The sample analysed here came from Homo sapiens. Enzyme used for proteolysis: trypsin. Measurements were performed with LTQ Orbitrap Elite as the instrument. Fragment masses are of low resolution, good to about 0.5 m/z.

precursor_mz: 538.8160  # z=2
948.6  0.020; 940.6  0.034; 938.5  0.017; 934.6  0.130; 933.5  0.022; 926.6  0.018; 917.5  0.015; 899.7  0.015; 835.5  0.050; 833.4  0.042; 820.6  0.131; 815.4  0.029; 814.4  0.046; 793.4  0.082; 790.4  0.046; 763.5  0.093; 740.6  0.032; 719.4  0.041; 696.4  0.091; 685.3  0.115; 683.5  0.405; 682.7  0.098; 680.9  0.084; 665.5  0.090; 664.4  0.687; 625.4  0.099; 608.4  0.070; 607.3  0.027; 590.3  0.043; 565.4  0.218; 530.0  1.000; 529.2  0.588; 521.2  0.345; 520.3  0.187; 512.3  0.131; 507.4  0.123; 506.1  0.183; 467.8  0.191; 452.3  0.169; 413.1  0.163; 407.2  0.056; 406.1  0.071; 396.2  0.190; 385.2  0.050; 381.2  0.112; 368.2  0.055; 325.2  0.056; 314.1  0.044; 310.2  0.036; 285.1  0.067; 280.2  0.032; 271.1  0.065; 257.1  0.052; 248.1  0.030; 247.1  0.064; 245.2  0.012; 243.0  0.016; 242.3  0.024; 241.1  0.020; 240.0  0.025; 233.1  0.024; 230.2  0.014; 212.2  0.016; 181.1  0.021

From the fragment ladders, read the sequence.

Neutral mass 1075.617 Da (precursor m/z 538.8160, 2+).

y series read C-terminus first; origin at water plus a proton (19.018):
y2 280.2: +261.2 = perhaps C(+57.02) + T, or F + N, or M(+15.99) + N (order unknown)
y3 381.2: +101.0 = T
y4 452.3: +71.1 = A
y5 565.4: +113.1 = L/I
y6 664.4: +99.0 = V
y7 763.5: +99.1 = V
y8 820.6: +57.1 = G
y9 934.6: +114.0 = N
MH+ - last y ion: 142.0 = perhaps A + A

With a proton (1.007) as the starting point, the b ladder from the N-terminus reads:
b? 257.1: +256.1 = perhaps K/Q + K/Q
b? 314.1: +57.0 = G
b? 413.1: +99.0 = V
b? 512.3: +99.2 = V
b? 625.4: +113.1 = L/I
b? 696.4: +71.0 = A
b? 926.6: +230.2 = perhaps D + D, or E + T, or M + V (order unknown)
From the end of the b ladder to the whole peptide (MH+, less water): 132.0 = residues not identified by this step

From b 926.6, y 280.2 and the neutral mass: 129.2 = E

Combined: <142.0>NGVVLATE<132.0>. These steps give only the mass of each gap. L is written for L/I.

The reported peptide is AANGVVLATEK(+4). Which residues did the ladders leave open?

AA weighs 142.074, for the gap of 142.0.
K(+4) weighs 132.120, for the gap of 132.0.
Whole peptide: calculated 1075.618 Da, measured 1075.617.

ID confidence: secure, 99%
What each peak is: 280.2 y2 | 381.2 y3 | 452.3 y4 | 565.4 y5 | 664.4 y6 | 763.5 y7 | 820.6 y8 | 934.6 y9 | 467.8 y9^2 | 257.1 b3 | 314.1 b4 | 413.1 b5 | 512.3 b6 | 625.4 b7 | 696.4 b8 | 926.6 b10 | 240.0 b3-17 | 396.2 b5-17 | 607.3 b7-18 | 608.4 b7-17 | 385.2 a5 | 530.0 precursor-18^2 | 665.5 y6 iso1